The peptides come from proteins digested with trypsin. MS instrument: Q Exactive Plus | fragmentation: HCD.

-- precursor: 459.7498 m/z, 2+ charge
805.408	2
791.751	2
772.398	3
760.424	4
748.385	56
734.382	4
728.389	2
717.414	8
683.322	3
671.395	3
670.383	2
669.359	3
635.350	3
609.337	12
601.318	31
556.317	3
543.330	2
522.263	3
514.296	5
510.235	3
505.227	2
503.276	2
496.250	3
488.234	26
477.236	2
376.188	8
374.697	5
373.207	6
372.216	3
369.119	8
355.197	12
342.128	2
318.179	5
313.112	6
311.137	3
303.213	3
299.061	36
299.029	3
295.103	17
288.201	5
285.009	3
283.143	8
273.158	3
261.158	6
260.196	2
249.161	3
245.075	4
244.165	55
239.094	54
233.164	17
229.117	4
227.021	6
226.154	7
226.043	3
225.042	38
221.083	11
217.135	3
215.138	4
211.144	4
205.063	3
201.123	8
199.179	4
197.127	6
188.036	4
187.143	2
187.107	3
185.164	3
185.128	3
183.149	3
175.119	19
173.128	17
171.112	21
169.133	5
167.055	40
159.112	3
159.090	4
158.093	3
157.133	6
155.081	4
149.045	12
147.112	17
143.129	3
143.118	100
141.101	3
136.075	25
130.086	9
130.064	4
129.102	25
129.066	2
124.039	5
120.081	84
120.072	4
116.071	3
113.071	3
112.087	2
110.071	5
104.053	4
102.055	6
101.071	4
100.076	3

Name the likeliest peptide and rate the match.
GIFLDEPK, probability 99%

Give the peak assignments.
143.118: a2 | 120.081: Imm-F | 748.385: y6 | 244.165: y2 | 601.318: y5 | 488.234: y4 | 129.102: y1-H2O | 171.112: b2 | 147.112: y1 | 233.164: int(IF-CO) | 355.197: y3-H2O | 130.086: y1-NH3 | 376.188: int(FLD) | 201.123: int(LD-CO) | 226.154: y2-H2O | 261.158: int(IF) | 373.207: y3 | 102.055: Imm-E | 318.179: b3 | 374.697: y6(2+) | 229.117: int(LD) | 245.075: int(DE) | 342.128: int(DEP) | 505.227: int(FLDE)

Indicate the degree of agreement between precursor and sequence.
m/z (calc) = 459.7502; error = -0.9 ppm.

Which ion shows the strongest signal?
The annotation at m/z 143.118 is a2, which stands for the first 2 residues (GI), charge 1+, minus CO.

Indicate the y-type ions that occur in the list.
y1, y2, y3, y4, y5 and y6.